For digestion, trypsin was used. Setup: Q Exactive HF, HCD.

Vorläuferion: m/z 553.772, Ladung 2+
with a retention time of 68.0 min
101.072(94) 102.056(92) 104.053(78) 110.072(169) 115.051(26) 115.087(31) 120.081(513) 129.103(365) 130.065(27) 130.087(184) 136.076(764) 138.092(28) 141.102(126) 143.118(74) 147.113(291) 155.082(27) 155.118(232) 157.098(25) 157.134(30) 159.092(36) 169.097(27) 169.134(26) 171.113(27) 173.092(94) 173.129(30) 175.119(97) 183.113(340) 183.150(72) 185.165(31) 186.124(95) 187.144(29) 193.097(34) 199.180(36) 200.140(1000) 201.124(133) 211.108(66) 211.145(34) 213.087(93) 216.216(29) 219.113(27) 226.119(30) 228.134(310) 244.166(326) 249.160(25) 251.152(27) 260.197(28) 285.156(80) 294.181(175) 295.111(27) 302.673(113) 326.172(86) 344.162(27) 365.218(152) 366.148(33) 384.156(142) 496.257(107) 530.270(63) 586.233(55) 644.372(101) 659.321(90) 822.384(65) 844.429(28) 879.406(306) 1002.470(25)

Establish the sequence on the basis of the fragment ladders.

The neutral mass is 1105.529 Da for the 2+ precursor at m/z 553.772.

y fragments, read from the C-terminus, starting with one water and one proton (19.018):
y1 147.113: +128.095 = K
y2 294.181: +147.068 = F
y3 365.218: +71.037 = A
y4 496.257: +131.039 = M
y5 659.321: +163.064 = Y
y6 822.384: +163.063 = Y
y7 879.406: +57.022 = G
From the last y ion to the intact peptide (MH+): 227.13 = a gap, perhaps A + R, or L/I + N, or Q + V

b fragments, read from the N-terminus, starting with one proton (1.007):
b2 228.134: +227.127 = a gap, perhaps A + R, or L/I + N, or Q + V
b3 285.156: +57.022 = G

Reading, N- to C-terminus: <gap 227.127>GYYMAFK (unresolved stretches are given as masses).

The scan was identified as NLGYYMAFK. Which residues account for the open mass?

227.127 = NL (calculated 227.127)
Its calculated mass is 1105.527 Da, and the precursor gives 1105.529.

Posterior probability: 99%
Peak labels:
200.14  a2
136.08  Imm-Y
120.08  Imm-F
129.10  y1-H2O
228.13  b2
879.41  y7
147.11  y1
130.09  y1-NH3
294.18  y2
365.22  y3
384.16  internal GYY
496.26  y4
659.32  y5
285.16  b3
104.05  Imm-M
143.12  internal LG-CO
211.11  b2-NH3
822.38  y6
366.15  internal YMA
171.11  internal LG
295.11  internal YM
219.11  internal AF